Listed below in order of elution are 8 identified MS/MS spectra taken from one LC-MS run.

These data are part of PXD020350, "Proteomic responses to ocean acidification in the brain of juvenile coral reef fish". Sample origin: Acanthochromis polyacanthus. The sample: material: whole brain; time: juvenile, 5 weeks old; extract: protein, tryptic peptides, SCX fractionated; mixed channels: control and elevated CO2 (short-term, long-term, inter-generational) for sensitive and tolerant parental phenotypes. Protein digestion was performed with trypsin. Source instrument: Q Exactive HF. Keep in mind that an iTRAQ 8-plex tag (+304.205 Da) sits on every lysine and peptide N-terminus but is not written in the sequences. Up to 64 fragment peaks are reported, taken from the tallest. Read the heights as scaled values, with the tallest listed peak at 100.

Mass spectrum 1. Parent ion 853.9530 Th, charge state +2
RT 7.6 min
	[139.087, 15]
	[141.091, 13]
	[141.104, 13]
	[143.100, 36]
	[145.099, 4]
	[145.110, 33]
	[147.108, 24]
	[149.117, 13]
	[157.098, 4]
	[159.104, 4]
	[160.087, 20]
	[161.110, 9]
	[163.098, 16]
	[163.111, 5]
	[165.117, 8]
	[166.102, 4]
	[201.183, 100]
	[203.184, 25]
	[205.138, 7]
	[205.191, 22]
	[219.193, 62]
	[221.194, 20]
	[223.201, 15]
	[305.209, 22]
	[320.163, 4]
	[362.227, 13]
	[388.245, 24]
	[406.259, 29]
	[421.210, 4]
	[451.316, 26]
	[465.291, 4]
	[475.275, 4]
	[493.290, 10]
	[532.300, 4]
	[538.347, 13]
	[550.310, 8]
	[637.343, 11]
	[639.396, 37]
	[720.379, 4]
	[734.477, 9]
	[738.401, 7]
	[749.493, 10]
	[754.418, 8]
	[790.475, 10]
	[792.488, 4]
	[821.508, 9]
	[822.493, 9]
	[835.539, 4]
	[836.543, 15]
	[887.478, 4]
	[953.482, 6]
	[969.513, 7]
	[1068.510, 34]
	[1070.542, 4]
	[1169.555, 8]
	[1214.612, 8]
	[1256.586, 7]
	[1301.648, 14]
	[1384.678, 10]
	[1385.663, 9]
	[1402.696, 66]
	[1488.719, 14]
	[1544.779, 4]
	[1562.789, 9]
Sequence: TSGSTNTDTSK, 99%
Modifications: only the fixed ones; Calculated mass: 1705.8944 Da; Observed mass: 1705.891 Da
Peak annotations:
	[139.087, 15] ?
	[141.091, 13] ?
	[141.104, 13] ?
	[143.100, 36] ?
	[145.099, 4] ?
	[145.110, 33] ?
	[147.108, 24] ?
	[149.117, 13] ?
	[157.098, 4] ?
	[159.104, 4] ?
	[160.087, 20] ?
	[161.110, 9] ?
	[163.098, 16] ?
	[163.111, 5] ?
	[165.117, 8] ?
	[166.102, 4] ?
	[201.183, 100] ?
	[203.184, 25] ?
	[205.138, 7] ?
	[205.191, 22] ?
	[219.193, 62] ?
	[221.194, 20] ?
	[223.201, 15] ?
	[305.209, 22] tag ion
	[320.163, 4] ?
	[362.227, 13] ?
	[388.245, 24] ?
	[406.259, 29] b1
	[421.210, 4] ?
	[451.316, 26] y1
	[465.291, 4] a2
	[475.275, 4] b2-H2O
	[493.290, 10] b2
	[532.300, 4] b3-H2O
	[538.347, 13] y2
	[550.310, 8] b3
	[637.343, 11] b4
	[639.396, 37] y3
	[720.379, 4] b5-H2O
	[734.477, 9] ?
	[738.401, 7] ?
	[749.493, 10] ?
	[754.418, 8] y4
	[790.475, 10] ?
	[792.488, 4] ?
	[821.508, 9] ?
	[822.493, 9] ?
	[835.539, 4] ?
	[836.543, 15] ?
	[887.478, 4] ?
	[953.482, 6] b7
	[969.513, 7] y6
	[1068.510, 34] b8
	[1070.542, 4] ?
	[1169.555, 8] b9
	[1214.612, 8] y9
	[1256.586, 7] b10
	[1301.648, 14] y10
	[1384.678, 10] ?
	[1385.663, 9] ?
	[1402.696, 66] ?
	[1488.719, 14] ?
	[1544.779, 4] ?
	[1562.789, 9] ?

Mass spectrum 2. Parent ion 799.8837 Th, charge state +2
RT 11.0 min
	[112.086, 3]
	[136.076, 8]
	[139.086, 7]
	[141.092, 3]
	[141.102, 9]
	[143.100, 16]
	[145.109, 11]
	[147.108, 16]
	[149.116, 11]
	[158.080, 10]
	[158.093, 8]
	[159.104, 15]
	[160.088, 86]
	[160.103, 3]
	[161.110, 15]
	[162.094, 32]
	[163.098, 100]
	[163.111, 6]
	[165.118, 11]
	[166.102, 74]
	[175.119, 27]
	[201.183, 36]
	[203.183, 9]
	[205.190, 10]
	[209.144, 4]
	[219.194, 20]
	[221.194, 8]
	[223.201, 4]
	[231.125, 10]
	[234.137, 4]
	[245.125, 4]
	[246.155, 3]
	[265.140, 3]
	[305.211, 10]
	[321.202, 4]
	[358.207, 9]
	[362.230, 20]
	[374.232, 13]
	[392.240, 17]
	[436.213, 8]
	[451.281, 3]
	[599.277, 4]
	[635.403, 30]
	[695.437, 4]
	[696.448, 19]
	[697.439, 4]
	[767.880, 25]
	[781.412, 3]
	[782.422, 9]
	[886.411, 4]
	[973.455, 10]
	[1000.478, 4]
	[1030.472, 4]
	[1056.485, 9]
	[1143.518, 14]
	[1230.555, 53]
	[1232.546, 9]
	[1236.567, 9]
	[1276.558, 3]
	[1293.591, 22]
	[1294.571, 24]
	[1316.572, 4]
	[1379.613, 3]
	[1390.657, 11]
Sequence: SSM(ox)SSSLYSSSR, 90%
Modifications: oxidation on M3; Calculated mass: 1597.7561 Da; Observed mass: 1597.753 Da
Peak annotations:
	[112.086, 3] imm R-NH3
	[136.076, 8] imm Y
	[139.086, 7] ?
	[141.092, 3] ?
	[141.102, 9] ?
	[143.100, 16] ?
	[145.109, 11] ?
	[147.108, 16] ?
	[149.116, 11] ?
	[158.080, 10] ?
	[158.093, 8] y1-NH3
	[159.104, 15] ?
	[160.088, 86] ?
	[160.103, 3] ?
	[161.110, 15] ?
	[162.094, 32] ?
	[163.098, 100] ?
	[163.111, 6] ?
	[165.118, 11] ?
	[166.102, 74] ?
	[175.119, 27] y1
	[201.183, 36] ?
	[203.183, 9] ?
	[205.190, 10] ?
	[209.144, 4] ?
	[219.194, 20] ?
	[221.194, 8] ?
	[223.201, 4] ?
	[231.125, 10] ?
	[234.137, 4] ?
	[245.125, 4] y2-NH3
	[246.155, 3] ?
	[265.140, 3] ?
	[305.211, 10] tag ion
	[321.202, 4] ?
	[358.207, 9] ?
	[362.230, 20] ?
	[374.232, 13] ?
	[392.240, 17] b1
	[436.213, 8] y4
	[451.281, 3] a2
	[599.277, 4] y5
	[635.403, 30] ?
	[695.437, 4] ?
	[696.448, 19] ?
	[697.439, 4] ?
	[767.880, 25] p-CH4SO^2
	[781.412, 3] ?
	[782.422, 9] ?
	[886.411, 4] y8
	[973.455, 10] y9
	[1000.478, 4] b7
	[1030.472, 4] ?
	[1056.485, 9] y10-CH4SO
	[1143.518, 14] y11-CH4SO
	[1230.555, 53] ?
	[1232.546, 9] ?
	[1236.567, 9] ?
	[1276.558, 3] ?
	[1293.591, 22] ?
	[1294.571, 24] ?
	[1316.572, 4] ?
	[1379.613, 3] ?
	[1390.657, 11] ?

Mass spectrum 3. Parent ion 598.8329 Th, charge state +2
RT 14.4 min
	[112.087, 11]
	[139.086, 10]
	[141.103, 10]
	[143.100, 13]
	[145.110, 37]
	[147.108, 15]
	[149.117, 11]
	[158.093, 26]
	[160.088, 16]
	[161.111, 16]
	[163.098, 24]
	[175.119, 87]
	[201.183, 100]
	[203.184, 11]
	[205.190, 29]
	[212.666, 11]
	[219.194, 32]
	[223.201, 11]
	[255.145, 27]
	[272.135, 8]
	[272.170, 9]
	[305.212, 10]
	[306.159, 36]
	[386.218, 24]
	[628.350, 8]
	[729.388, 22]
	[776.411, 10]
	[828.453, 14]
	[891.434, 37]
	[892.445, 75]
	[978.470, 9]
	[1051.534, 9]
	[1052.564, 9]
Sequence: YTIENPR, 99%
Modifications: only the fixed ones; Calculated mass: 1195.6504 Da; Observed mass: 1195.651 Da
Peak annotations:
	[112.087, 11] imm R-NH3
	[139.086, 10] ?
	[141.103, 10] ?
	[143.100, 13] ?
	[145.110, 37] ?
	[147.108, 15] ?
	[149.117, 11] ?
	[158.093, 26] y1-NH3
	[160.088, 16] ?
	[161.111, 16] ?
	[163.098, 24] ?
	[175.119, 87] y1
	[201.183, 100] ?
	[203.184, 11] ?
	[205.190, 29] ?
	[212.666, 11] ?
	[219.194, 32] ?
	[223.201, 11] ?
	[255.145, 27] y2-NH3
	[272.135, 8] ?
	[272.170, 9] y2
	[305.212, 10] tag ion
	[306.159, 36] y5-NH3^2
	[386.218, 24] y3
	[628.350, 8] y5
	[729.388, 22] y6
	[776.411, 10] ?
	[828.453, 14] ?
	[891.434, 37] ?
	[892.445, 75] ?
	[978.470, 9] ?
	[1051.534, 9] ?
	[1052.564, 9] ?

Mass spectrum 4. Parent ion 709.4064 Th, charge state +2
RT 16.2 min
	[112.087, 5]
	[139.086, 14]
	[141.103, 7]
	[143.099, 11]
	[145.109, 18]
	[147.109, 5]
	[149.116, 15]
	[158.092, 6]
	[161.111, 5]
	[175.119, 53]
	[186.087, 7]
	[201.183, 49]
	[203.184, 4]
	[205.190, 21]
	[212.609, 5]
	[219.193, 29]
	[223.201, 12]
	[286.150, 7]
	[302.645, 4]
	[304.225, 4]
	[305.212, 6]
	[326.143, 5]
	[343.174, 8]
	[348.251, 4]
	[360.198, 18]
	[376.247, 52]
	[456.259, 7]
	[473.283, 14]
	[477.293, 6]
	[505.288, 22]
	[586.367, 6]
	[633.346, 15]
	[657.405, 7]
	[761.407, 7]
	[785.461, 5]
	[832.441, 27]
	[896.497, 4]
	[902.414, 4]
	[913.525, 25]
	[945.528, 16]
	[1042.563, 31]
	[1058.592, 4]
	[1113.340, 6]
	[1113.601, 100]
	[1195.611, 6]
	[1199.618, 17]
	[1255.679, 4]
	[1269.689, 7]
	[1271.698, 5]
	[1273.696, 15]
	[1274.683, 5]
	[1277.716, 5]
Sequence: AEQQAILGQR, 99%
Modifications: only the fixed ones; Calculated mass: 1416.7992 Da; Observed mass: 1416.798 Da
Peak annotations:
	[112.087, 5] imm R-NH3
	[139.086, 14] ?
	[141.103, 7] ?
	[143.099, 11] ?
	[145.109, 18] ?
	[147.109, 5] ?
	[149.116, 15] ?
	[158.092, 6] y1-NH3
	[161.111, 5] ?
	[175.119, 53] y1
	[186.087, 7] GQ internal
	[201.183, 49] ?
	[203.184, 4] ?
	[205.190, 21] ?
	[212.609, 5] ?
	[219.193, 29] ?
	[223.201, 12] ?
	[286.150, 7] y2-NH3
	[302.645, 4] ?
	[304.225, 4] ?
	[305.212, 6] tag ion
	[326.143, 5] ?
	[343.174, 8] y3-NH3
	[348.251, 4] a1
	[360.198, 18] y3
	[376.247, 52] b1
	[456.259, 7] y4-NH3
	[473.283, 14] y4
	[477.293, 6] a2
	[505.288, 22] b2
	[586.367, 6] y5
	[633.346, 15] b3
	[657.405, 7] y6
	[761.407, 7] b4
	[785.461, 5] y7
	[832.441, 27] b5
	[896.497, 4] y8-NH3
	[902.414, 4] ?
	[913.525, 25] y8
	[945.528, 16] b6
	[1042.563, 31] y9
	[1058.592, 4] ?
	[1113.340, 6] ?
	[1113.601, 100] ?
	[1195.611, 6] ?
	[1199.618, 17] ?
	[1255.679, 4] ?
	[1269.689, 7] ?
	[1271.698, 5] ?
	[1273.696, 15] ?
	[1274.683, 5] ?
	[1277.716, 5] ?

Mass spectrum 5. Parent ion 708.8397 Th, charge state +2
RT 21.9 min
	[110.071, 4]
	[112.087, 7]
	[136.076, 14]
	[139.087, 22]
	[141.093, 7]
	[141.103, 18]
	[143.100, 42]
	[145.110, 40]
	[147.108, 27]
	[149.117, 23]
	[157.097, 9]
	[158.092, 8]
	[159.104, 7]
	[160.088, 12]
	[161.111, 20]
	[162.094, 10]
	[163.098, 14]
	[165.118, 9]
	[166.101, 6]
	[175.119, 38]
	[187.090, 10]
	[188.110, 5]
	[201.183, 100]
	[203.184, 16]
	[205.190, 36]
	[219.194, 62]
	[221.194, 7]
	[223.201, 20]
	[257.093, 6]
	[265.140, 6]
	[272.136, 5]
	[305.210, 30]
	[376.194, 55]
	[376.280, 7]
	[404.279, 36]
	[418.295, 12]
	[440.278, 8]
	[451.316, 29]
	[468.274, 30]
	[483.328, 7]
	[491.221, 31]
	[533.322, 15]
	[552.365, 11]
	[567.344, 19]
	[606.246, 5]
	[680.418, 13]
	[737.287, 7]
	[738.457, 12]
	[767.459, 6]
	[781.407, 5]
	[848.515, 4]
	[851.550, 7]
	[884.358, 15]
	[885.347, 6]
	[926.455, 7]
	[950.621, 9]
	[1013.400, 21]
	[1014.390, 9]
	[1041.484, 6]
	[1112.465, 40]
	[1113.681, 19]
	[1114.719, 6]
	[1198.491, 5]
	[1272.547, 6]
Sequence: VEFMDDSNR, 99%
Modifications: only the fixed ones; Calculated mass: 1415.6658 Da; Observed mass: 1415.665 Da
Peak annotations:
	[110.071, 4] ?
	[112.087, 7] imm R-NH3
	[136.076, 14] ?
	[139.087, 22] ?
	[141.093, 7] ?
	[141.103, 18] ?
	[143.100, 42] ?
	[145.110, 40] ?
	[147.108, 27] ?
	[149.117, 23] ?
	[157.097, 9] ?
	[158.092, 8] y1-NH3
	[159.104, 7] ?
	[160.088, 12] ?
	[161.111, 20] ?
	[162.094, 10] ?
	[163.098, 14] ?
	[165.118, 9] ?
	[166.101, 6] ?
	[175.119, 38] y1
	[187.090, 10] ?
	[188.110, 5] ?
	[201.183, 100] ?
	[203.184, 16] ?
	[205.190, 36] ?
	[219.194, 62] ?
	[221.194, 7] ?
	[223.201, 20] ?
	[257.093, 6] ?
	[265.140, 6] ?
	[272.136, 5] y2-NH3
	[305.210, 30] tag ion
	[376.194, 55] y3
	[376.280, 7] ?
	[404.279, 36] b1
	[418.295, 12] ?
	[440.278, 8] ?
	[451.316, 29] ?
	[468.274, 30] ?
	[483.328, 7] ?
	[491.221, 31] y4
	[533.322, 15] b2
	[552.365, 11] ?
	[567.344, 19] ?
	[606.246, 5] y5
	[680.418, 13] ?
	[737.287, 7] y6
	[738.457, 12] ?
	[767.459, 6] ?
	[781.407, 5] ?
	[848.515, 4] ?
	[851.550, 7] ?
	[884.358, 15] y7
	[885.347, 6] ?
	[926.455, 7] b5
	[950.621, 9] ?
	[1013.400, 21] y8
	[1014.390, 9] ?
	[1041.484, 6] b6
	[1112.465, 40] ?
	[1113.681, 19] ?
	[1114.719, 6] ?
	[1198.491, 5] ?
	[1272.547, 6] ?

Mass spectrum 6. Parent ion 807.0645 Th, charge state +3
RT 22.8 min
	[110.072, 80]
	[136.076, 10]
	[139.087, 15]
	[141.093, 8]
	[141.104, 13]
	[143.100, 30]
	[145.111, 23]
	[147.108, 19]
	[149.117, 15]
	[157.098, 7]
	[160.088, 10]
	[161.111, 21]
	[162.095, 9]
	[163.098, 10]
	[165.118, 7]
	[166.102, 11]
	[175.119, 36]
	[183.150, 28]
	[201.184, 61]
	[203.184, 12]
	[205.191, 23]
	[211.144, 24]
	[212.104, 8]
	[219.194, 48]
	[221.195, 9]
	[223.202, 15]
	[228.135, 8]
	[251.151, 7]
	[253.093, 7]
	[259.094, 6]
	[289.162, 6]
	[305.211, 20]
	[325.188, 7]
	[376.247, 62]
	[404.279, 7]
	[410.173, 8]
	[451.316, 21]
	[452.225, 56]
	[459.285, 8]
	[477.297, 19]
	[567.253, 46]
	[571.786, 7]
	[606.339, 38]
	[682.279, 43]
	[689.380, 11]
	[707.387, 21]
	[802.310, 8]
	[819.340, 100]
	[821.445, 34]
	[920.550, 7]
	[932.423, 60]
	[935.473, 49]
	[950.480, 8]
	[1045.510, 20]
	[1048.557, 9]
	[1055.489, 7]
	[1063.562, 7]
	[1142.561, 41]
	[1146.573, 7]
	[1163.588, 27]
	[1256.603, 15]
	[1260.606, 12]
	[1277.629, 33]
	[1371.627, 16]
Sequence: ATETNNLDNPLLHDDYNR, 99%
Modifications: only the fixed ones; Calculated mass: 2418.1718 Da; Observed mass: 2418.172 Da
Peak annotations:
	[110.072, 80] imm H
	[136.076, 10] imm Y
	[139.087, 15] ?
	[141.093, 8] ?
	[141.104, 13] ?
	[143.100, 30] ?
	[145.111, 23] ?
	[147.108, 19] ?
	[149.117, 15] ?
	[157.098, 7] ?
	[160.088, 10] ?
	[161.111, 21] ?
	[162.095, 9] ?
	[163.098, 10] ?
	[165.118, 7] ?
	[166.102, 11] ?
	[175.119, 36] y1
	[183.150, 28] PL-CO internal
	[201.184, 61] ?
	[203.184, 12] ?
	[205.191, 23] ?
	[211.144, 24] PL internal
	[212.104, 8] NP internal
	[219.194, 48] ?
	[221.195, 9] ?
	[223.202, 15] ?
	[228.135, 8] NL internal
	[251.151, 7] LH internal
	[253.093, 7] HD internal
	[259.094, 6] ?
	[289.162, 6] y2
	[305.211, 20] tag ion
	[325.188, 7] NPL internal
	[376.247, 62] b1
	[404.279, 7] ?
	[410.173, 8] y6^2
	[451.316, 21] ?
	[452.225, 56] y3
	[459.285, 8] b2-H2O
	[477.297, 19] b2
	[567.253, 46] y4
	[571.786, 7] y9^2
	[606.339, 38] b3
	[682.279, 43] y5
	[689.380, 11] b4-H2O
	[707.387, 21] b4
	[802.310, 8] y6-NH3
	[819.340, 100] y6
	[821.445, 34] ?
	[920.550, 7] ?
	[932.423, 60] y7
	[935.473, 49] b6
	[950.480, 8] ?
	[1045.510, 20] y8
	[1048.557, 9] b7
	[1055.489, 7] ?
	[1063.562, 7] ?
	[1142.561, 41] y9
	[1146.573, 7] ?
	[1163.588, 27] b8
	[1256.603, 15] y10
	[1260.606, 12] b9-NH3
	[1277.629, 33] b9
	[1371.627, 16] y11

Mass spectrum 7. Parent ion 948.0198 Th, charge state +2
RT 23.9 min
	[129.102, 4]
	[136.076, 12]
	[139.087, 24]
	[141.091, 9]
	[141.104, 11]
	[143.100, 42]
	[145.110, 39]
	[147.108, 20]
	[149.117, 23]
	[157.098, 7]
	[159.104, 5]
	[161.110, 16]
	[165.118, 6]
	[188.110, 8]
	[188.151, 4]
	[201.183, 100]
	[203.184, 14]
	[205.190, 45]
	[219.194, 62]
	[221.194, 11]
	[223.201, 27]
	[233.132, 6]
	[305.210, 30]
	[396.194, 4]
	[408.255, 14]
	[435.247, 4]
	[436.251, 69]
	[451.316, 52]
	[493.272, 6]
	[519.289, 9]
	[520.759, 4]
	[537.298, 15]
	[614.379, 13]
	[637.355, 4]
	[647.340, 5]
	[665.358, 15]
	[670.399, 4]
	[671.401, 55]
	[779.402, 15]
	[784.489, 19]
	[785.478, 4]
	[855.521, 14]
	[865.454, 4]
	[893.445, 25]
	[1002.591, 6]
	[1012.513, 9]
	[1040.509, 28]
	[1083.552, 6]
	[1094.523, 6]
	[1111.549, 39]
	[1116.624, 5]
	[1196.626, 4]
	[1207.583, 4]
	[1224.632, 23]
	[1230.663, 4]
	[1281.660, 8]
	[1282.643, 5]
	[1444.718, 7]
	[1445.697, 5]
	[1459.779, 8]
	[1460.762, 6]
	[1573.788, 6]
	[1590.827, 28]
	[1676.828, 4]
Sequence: MTQNNFAIGYK, 99%
Modifications: only the fixed ones; Calculated mass: 1894.0232 Da; Observed mass: 1894.025 Da
Peak annotations:
	[129.102, 4] ?
	[136.076, 12] imm Y
	[139.087, 24] ?
	[141.091, 9] ?
	[141.104, 11] ?
	[143.100, 42] ?
	[145.110, 39] ?
	[147.108, 20] ?
	[149.117, 23] ?
	[157.098, 7] ?
	[159.104, 5] ?
	[161.110, 16] ?
	[165.118, 6] ?
	[188.110, 8] ?
	[188.151, 4] ?
	[201.183, 100] ?
	[203.184, 14] ?
	[205.190, 45] ?
	[219.194, 62] ?
	[221.194, 11] ?
	[223.201, 27] ?
	[233.132, 6] ?
	[305.210, 30] tag ion
	[396.194, 4] ?
	[408.255, 14] a1
	[435.247, 4] ?
	[436.251, 69] b1
	[451.316, 52] y1
	[493.272, 6] ?
	[519.289, 9] b2-H2O
	[520.759, 4] ?
	[537.298, 15] b2
	[614.379, 13] y2
	[637.355, 4] a3
	[647.340, 5] b3-H2O
	[665.358, 15] b3
	[670.399, 4] ?
	[671.401, 55] y3
	[779.402, 15] b4
	[784.489, 19] y4
	[785.478, 4] ?
	[855.521, 14] y5
	[865.454, 4] ?
	[893.445, 25] b5
	[1002.591, 6] y6
	[1012.513, 9] a6
	[1040.509, 28] b6
	[1083.552, 6] a7
	[1094.523, 6] b7-NH3
	[1111.549, 39] b7
	[1116.624, 5] y7
	[1196.626, 4] ?
	[1207.583, 4] ?
	[1224.632, 23] b8
	[1230.663, 4] y8
	[1281.660, 8] b9
	[1282.643, 5] ?
	[1444.718, 7] b10
	[1445.697, 5] ?
	[1459.779, 8] y10
	[1460.762, 6] ?
	[1573.788, 6] ?
	[1590.827, 28] ?
	[1676.828, 4] ?

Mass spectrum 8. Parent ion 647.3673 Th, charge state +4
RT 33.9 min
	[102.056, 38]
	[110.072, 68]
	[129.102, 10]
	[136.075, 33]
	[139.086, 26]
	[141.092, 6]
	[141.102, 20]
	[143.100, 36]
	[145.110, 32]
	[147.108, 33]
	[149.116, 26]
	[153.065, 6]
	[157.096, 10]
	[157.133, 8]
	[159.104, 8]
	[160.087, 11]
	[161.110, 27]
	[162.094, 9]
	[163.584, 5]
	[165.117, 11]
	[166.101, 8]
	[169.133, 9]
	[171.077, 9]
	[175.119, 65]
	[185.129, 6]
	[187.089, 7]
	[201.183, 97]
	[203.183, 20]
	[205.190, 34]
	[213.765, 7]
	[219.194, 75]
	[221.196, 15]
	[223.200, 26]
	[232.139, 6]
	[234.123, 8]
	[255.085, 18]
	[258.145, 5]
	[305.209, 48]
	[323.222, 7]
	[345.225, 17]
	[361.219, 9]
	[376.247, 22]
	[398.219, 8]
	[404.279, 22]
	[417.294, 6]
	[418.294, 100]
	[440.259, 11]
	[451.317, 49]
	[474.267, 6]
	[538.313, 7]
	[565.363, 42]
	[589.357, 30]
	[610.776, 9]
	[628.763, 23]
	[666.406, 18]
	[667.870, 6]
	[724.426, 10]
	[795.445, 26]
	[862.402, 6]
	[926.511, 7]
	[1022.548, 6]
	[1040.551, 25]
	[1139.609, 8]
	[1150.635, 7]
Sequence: LFTESTGVLALEDKELGR, 99%
Modifications: only the fixed ones; Calculated mass: 2585.4526 Da; Observed mass: 2585.440 Da
Peak annotations:
	[102.056, 38] imm E
	[110.072, 68] ?
	[129.102, 10] ?
	[136.075, 33] ?
	[139.086, 26] ?
	[141.092, 6] ?
	[141.102, 20] ?
	[143.100, 36] ?
	[145.110, 32] ?
	[147.108, 33] ?
	[149.116, 26] ?
	[153.065, 6] ?
	[157.096, 10] ?
	[157.133, 8] ?
	[159.104, 8] ?
	[160.087, 11] ?
	[161.110, 27] ?
	[162.094, 9] ?
	[163.584, 5] ?
	[165.117, 11] ?
	[166.101, 8] ?
	[169.133, 9] ?
	[171.077, 9] ?
	[175.119, 65] y1
	[185.129, 6] ?
	[187.089, 7] ?
	[201.183, 97] ?
	[203.183, 20] ?
	[205.190, 34] ?
	[213.765, 7] ?
	[219.194, 75] ?
	[221.196, 15] ?
	[223.200, 26] ?
	[232.139, 6] y2
	[234.123, 8] ?
	[255.085, 18] ?
	[258.145, 5] TGV internal
	[305.209, 48] tag ion
	[323.222, 7] ?
	[345.225, 17] y3
	[361.219, 9] ?
	[376.247, 22] ?
	[398.219, 8] ?
	[404.279, 22] ?
	[417.294, 6] ?
	[418.294, 100] b1
	[440.259, 11] ?
	[451.317, 49] ?
	[474.267, 6] y4
	[538.313, 7] ?
	[565.363, 42] b2
	[589.357, 30] ?
	[610.776, 9] ?
	[628.763, 23] ?
	[666.406, 18] b3
	[667.870, 6] y9^2
	[724.426, 10] y10^2
	[795.445, 26] b4
	[862.402, 6] ?
	[926.511, 7] ?
	[1022.548, 6] b7-H2O
	[1040.551, 25] b7
	[1139.609, 8] b8
	[1150.635, 7] y7